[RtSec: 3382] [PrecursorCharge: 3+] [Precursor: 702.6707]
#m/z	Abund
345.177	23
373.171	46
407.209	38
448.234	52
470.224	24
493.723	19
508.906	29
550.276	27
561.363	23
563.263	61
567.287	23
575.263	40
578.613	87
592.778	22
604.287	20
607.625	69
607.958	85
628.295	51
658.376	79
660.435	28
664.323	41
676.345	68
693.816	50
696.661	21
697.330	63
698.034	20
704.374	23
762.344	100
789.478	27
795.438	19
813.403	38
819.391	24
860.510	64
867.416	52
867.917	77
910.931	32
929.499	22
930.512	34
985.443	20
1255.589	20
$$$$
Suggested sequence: N(deam)GLSPIHMAAQGDHLDC(pam)VR (0.95)
PTMs: deamidation on N1 and propionamide on C17
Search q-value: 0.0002
Protein's organism: Homo sapiens
Observed mass: 2104.990 Da
Annotation:
mz,ion
345.177,a4
373.171,b4
407.209,y6^2+
448.234,y3
470.224,b5
563.263,y4
592.778,y10^2+
607.625,y16^3+
607.958,y16^3+ 13C
628.295,y11^2+
664.323,y18^3+
676.345,y5
693.816,y12^2+
696.661,precursor-H2O^3+
762.344,y13^2+
813.403,y6
867.416,y15^2+
867.917,y15^2+ 13C
910.931,y16^2+
985.443,y8
1255.589,y11

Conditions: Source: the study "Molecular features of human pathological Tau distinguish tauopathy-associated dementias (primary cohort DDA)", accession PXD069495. The sample was obtained from Homo sapiens. Digestion of the proteins employed trypsin. Data were collected on timsTOF Pro.